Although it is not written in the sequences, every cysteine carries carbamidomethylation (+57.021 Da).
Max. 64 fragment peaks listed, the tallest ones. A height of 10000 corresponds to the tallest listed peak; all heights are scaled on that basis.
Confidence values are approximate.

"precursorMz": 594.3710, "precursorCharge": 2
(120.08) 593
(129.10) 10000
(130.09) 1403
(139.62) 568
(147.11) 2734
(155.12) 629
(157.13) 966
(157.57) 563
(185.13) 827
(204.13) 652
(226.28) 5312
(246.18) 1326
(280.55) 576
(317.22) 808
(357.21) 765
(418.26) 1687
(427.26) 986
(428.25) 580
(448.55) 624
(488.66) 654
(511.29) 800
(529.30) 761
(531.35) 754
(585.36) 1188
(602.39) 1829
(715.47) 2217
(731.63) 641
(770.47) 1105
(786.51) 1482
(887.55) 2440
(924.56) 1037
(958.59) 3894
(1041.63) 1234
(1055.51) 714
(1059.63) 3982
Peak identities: {"y1-H2O+": 129.10, "y11+": 1059.63, "y10+": 958.59, "y1+": 147.11, "y9+": 887.55, "y7+": 715.47, "y6+": 602.39, "y4+": 418.26, "y8+": 786.51, "y1-NH3+": 130.09, "y2+": 246.18, "b11+": 1041.63, "parent-H2O++": 585.36, "b8+": 770.47, "b10-H2O+": 924.56, "b9-H2O++": 427.26, "internal-AL-CO": 157.13, "internal-AL": 185.13, "y3+": 317.22, "internal-ATAL": 357.21, "y5+": 531.35}
Candidate: KTATALALTAVK
Confidence: 0.99
Modified residues: none; Elemental formula: C53H98N14O16; Calculated monoisotopic mass: 1186.7285 Da; Intensity explained: 76%; Neutral mass: 1186.727 Da; Stretches of unproven order: none

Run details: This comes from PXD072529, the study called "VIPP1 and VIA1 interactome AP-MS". The study's record names Synechocystis sp. PCC 6803 and Chlamydomonas reinhardtii. The sample: extract: co-immunoprecipitation eluate, in-gel trypsin digest. The proteins had been digested by trypsin. Fragmentation | HCD.